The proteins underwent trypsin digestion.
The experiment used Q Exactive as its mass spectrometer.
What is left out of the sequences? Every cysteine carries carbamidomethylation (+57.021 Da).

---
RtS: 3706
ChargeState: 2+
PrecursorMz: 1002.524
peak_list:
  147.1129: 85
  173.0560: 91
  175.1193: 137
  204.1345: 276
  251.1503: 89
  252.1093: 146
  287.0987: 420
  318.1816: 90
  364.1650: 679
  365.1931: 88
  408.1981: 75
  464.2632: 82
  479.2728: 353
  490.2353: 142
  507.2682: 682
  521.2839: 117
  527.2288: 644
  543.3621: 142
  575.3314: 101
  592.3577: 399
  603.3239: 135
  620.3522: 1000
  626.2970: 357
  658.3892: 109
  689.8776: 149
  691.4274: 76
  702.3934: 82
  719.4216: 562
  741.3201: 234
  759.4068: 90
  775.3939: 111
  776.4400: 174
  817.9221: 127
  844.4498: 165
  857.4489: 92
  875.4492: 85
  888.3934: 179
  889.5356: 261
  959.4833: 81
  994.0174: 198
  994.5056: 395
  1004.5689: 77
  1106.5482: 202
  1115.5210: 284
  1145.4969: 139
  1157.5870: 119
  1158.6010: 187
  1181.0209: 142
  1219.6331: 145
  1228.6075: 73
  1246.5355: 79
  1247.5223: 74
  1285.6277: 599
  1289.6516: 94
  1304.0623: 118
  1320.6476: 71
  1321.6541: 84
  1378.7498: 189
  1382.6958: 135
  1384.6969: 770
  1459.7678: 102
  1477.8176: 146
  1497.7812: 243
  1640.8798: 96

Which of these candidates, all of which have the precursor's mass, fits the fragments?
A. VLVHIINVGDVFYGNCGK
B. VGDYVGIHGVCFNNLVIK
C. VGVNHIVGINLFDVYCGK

C; VGVNHIVGINLFDVYCGK. Matched b and y ions per candidate: 4 for A, 2 for B and 21 for C.

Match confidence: 99%
Annotation: 147.1129 = y1, 204.1345 = y2, 251.1503 = internal HI, 252.1093 = internal NH, 364.1650 = y3, 365.1931 = internal NHI, 408.1981 = internal GVNH, 464.2632 = internal VNHI, 479.2728 = a5, 490.2353 = internal NLFD, 507.2682 = b5, 527.2288 = y4, 592.3577 = a6, 603.3239 = b6-NH3, 620.3522 = b6, 626.2970 = y5, 689.8776 = b13++, 691.4274 = a7, 702.3934 = b7-NH3, 719.4216 = b7, 741.3201 = y6, 776.4400 = b8, 817.9221 = y14++, 888.3934 = y7, 994.0174 = prec-NH3++, 994.5056 = prec-NH3++ M+1, 1115.5210 = y9, 1228.6075 = y10, 1285.6277 = y11, 1378.7498 = b13, 1384.6969 = y12, 1477.8176 = b14, 1497.7812 = y13, 1640.8798 = b15